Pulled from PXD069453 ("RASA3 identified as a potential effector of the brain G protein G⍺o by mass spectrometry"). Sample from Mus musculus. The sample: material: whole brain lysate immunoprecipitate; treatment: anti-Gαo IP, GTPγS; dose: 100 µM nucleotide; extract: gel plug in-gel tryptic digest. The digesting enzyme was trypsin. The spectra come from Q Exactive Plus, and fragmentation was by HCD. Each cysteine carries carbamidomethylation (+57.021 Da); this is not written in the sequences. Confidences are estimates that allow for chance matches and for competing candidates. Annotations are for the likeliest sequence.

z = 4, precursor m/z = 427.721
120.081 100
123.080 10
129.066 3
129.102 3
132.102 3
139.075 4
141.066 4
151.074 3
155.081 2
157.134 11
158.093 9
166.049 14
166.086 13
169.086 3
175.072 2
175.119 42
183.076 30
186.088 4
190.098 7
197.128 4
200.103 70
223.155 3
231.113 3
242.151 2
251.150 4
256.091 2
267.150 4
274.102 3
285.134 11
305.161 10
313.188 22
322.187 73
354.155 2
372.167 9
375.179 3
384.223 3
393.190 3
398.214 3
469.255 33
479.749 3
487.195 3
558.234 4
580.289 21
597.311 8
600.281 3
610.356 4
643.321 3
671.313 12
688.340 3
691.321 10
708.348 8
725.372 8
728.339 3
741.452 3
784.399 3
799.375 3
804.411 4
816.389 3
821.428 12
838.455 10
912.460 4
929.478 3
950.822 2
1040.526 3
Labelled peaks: {"imm F": 120.081, "y1-NH3": 158.093, "y1": 175.119, "b2-NH3": 183.076, "b2": 200.103, "HL-CO internal": 223.155, "QL internal": 242.151, "HL internal": 251.150, "ADS-H2O internal": 256.091, "ADS internal": 274.102, "FH internal": 285.134, "y2-NH3": 305.161, "b3": 313.188, "y2": 322.187, "SFH-H2O internal": 354.155, "SFH internal": 372.167, "b4": 384.223, "y3": 469.255, "y7-NH3^2": 479.749, "DSFH internal": 487.195, "y4-NH3": 580.289, "y4": 597.311, "y5-NH3": 708.348, "y5": 725.372, "y6-NH3": 821.428, "y6": 838.455}
Likeliest peptide: AQLADSFHLQQFFR
Estimated confidence: confident, 99%
Calculated monoisotopic mass: 1706.8529 Da; Backbone bonds with an ion: 9 of 13; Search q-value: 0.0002; Protein match: Spectrin alpha chain, non-erythrocytic 1 (Sptan1, P16546); Residues: 567-580; Species: Mus musculus; Stretches of unproven order: A1-Q2, D5-H8